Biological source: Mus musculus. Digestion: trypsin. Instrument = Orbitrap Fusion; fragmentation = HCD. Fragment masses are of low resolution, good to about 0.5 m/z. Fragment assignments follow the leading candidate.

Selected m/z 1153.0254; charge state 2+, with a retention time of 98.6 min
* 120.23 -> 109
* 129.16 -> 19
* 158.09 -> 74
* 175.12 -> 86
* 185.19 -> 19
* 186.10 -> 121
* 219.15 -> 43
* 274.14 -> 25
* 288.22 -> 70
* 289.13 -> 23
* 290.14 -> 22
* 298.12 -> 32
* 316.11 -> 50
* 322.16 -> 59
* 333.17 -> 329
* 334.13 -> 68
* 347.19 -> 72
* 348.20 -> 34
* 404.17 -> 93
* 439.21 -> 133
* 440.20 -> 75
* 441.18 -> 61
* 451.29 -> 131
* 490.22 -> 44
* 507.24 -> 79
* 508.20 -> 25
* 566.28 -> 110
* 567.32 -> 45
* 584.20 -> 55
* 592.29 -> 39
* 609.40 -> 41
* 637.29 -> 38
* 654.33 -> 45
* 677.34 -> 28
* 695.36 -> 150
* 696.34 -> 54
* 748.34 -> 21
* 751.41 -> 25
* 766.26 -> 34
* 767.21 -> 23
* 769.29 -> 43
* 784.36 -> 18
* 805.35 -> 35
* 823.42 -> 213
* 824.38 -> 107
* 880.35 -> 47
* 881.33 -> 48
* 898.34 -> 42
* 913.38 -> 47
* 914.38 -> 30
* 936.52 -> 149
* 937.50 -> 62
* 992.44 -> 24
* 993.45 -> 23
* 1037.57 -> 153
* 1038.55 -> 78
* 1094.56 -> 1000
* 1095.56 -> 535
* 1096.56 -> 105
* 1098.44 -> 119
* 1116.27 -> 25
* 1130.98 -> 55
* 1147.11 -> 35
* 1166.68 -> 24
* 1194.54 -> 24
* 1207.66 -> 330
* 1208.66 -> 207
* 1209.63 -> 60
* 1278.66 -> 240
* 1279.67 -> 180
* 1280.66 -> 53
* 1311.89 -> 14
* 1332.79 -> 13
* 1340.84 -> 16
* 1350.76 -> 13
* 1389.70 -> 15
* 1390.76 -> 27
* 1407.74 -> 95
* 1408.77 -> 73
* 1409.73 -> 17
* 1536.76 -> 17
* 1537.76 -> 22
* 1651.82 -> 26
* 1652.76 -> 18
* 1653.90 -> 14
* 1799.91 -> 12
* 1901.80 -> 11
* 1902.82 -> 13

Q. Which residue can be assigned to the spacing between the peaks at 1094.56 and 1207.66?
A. The step is 113.10; leucine or isoleucine (L/I) has residue mass 113.08 and matches it.

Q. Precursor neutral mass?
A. 2304.036 Da, calculated as (m/z − 1.00728) × 2.

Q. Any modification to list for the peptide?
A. No, there is none to report.

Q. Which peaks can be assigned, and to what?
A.
120.23: immonium F
175.12: y1
186.10: b2
288.22: y2
316.11: b3-NH3
333.17: b3
404.17: b4
451.29: y3
490.22: b5-NH3
507.24: b5
508.20: b5 13C
566.28: y4
567.32: y4 13C
637.29: b6-NH3
654.33: b6
677.34: y5-H2O
695.36: y5
696.34: y5 13C
751.41: b7-H2O
769.29: b7
805.35: y6-H2O
823.42: y6
824.38: y6 13C
880.35: b8-H2O
881.33: b8-NH3
898.34: b8
936.52: y7
937.50: y7 13C
1037.57: y8
1038.55: y8 13C
1094.56: y9
1095.56: y9 13C
1098.44: b10
1194.54: b11-NH3
1207.66: y10
1208.66: y10 13C
1278.66: y11
1279.67: y11 13C
1389.70: y12-H2O
1390.76: y12-NH3
1407.74: y12
1408.77: y12 13C
1536.76: y13
1651.82: y14
1652.76: y14 13C

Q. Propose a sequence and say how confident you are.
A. NAFACFDEEAIGTIQEDYLR
Conf.: very high, 99%

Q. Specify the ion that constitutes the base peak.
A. That peak, m/z 1094.56, is y9: the last 9 residues (GTIQEDYLR), charge 1+.